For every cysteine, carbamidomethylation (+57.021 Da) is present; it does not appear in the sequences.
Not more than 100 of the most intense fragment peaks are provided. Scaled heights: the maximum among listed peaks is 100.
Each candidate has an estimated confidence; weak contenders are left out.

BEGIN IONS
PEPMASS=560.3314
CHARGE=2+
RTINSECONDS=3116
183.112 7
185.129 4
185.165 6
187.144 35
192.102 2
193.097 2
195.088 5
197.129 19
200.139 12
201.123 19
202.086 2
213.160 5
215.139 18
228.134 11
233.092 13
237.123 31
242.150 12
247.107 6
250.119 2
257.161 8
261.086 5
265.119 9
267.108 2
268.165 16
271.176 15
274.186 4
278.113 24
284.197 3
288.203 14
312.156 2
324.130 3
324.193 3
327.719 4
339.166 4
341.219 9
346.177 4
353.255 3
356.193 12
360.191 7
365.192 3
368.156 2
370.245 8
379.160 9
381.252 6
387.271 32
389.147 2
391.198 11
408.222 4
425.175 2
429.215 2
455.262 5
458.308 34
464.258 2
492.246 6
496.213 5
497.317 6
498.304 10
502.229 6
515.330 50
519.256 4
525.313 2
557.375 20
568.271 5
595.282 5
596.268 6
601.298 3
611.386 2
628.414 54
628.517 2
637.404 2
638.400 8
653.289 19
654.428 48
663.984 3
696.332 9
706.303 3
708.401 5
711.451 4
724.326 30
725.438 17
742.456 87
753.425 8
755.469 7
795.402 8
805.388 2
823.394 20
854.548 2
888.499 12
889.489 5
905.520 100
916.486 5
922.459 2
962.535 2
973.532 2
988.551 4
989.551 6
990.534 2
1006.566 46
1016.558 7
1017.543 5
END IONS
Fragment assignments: y2 (288.203); y3 (387.271); y4 (515.330); y5 (628.414); y6 (742.456); y7 (905.520); y8 (1006.566); b2 (215.139); b4 (492.246); y2-NH3 (271.176); y3-NH3 (370.245); y4-H2O (497.317); y4-NH3 (498.304); y5-NH3 (611.386); y7-NH3 (888.499); y8-H2O (988.551); b2-H2O (197.129); b3-H2O (360.191); a2 (187.144); internal VL-CO (185.165); internal NL-CO (200.139); internal VL (213.160); internal NL (228.134); internal TY-CO (237.123); internal LQ (242.150); internal TY-H2O (247.107); internal YN-CO (250.119); internal TY (265.119); internal YN (278.113); internal LQV (341.219); internal NLQ (356.193); internal TYN (379.160); internal YNL (391.198); internal NLQV (455.262); internal YNLQ (519.256)
Shortlist:
#1 LTYNLQVLR | 0.99
PTMs: none
Chemical formula: C51H86N14O14
Calculated mass: 1118.6448 Da
Explained intensity: 60%
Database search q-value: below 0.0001
From protein: Dynein regulatory complex protein 1 C-terminal domain-containing protein (LMXM_36_6590, E9AU95)
Residues: 288-296
Measured neutral mass: 1118.648 Da

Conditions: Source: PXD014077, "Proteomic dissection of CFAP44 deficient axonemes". Species sampled: Leishmania mexicana MHOM/GT/2001/U1103. The study asks how loss of the axonemal protein CFAP44 changes the protein composition of the Leishmania mexicana flagellar axoneme. Flagellar skeletons were purified from CFAP44 knockout promastigotes and the parental Cas9 T7 line and compared by label-free quantitative proteomics. The sample: strain: MHOM/GT/2001/U1103 Cas9 T7; material: flagellar skeletons (axonemes) of promastigotes; genotype: parental (Cas9 T7); extract: detergent- and salt-insoluble flagellar skeleton fraction. Enzymatic digestion was performed using trypsin. The instrument in this experiment was Q Exactive; ions were fragmented by HCD.